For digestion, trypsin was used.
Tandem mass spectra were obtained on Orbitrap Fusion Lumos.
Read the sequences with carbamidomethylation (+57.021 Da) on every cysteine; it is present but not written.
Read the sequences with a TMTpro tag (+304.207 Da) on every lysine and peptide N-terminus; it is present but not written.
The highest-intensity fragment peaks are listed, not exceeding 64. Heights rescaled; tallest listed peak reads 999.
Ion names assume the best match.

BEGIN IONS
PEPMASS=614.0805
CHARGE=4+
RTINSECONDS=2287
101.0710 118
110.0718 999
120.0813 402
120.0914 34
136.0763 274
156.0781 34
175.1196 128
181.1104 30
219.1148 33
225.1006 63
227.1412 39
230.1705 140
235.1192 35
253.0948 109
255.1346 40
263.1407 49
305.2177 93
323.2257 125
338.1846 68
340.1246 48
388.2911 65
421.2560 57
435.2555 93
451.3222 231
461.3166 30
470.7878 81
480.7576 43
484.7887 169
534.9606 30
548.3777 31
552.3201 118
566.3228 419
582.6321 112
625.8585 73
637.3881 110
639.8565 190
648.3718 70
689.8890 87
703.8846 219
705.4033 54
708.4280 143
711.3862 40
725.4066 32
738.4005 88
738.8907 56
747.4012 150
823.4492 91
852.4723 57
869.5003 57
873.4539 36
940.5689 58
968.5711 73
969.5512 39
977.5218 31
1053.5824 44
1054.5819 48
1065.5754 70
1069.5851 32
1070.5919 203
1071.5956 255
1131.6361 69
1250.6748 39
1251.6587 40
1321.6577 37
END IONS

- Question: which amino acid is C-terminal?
  K = lysine.

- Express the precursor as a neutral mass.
  2452.293 Da, found by subtracting 1.00728 from the m/z and multiplying the difference by 4.

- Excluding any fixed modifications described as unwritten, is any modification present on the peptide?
  No.

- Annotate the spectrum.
  101.0710 is imm Q, 110.0718 is imm H, 120.0813 is imm F, 136.0763 is imm Y, 225.1006 is internal-SH, 253.0948 is internal-HD, 263.1407 is internal-VY, 305.2177 is whole tag, 340.1246 is internal-SHD, 435.2555 is b5^2, 451.3222 is y1, 461.3166 is b1, 480.7576 is y6^2, 484.7887 is b6^2, 566.3228 is b7^2, 582.6321 is b12^3, 637.3881 is y3, 639.8565 is b8^2, 703.8846 is b9^2, 705.4033 is b4-NH3, 708.4280 is y4, 738.4005 is b10-H2O^2, 738.8907 is b10-NH3^2, 747.4012 is b10^2, 823.4492 is y5, 852.4723 is b5-NH3, 869.5003 is b5, 873.4539 is b12^2, 940.5689 is a6, 968.5711 is b6, 1131.6361 is b7

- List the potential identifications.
  #1 RGFGFVYFQSHDAADK | 0.99

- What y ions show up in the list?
  y1, y3, y4, y5 and y6.

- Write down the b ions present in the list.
  b1, b5, b6, b7, b8, b9, b10 and b12.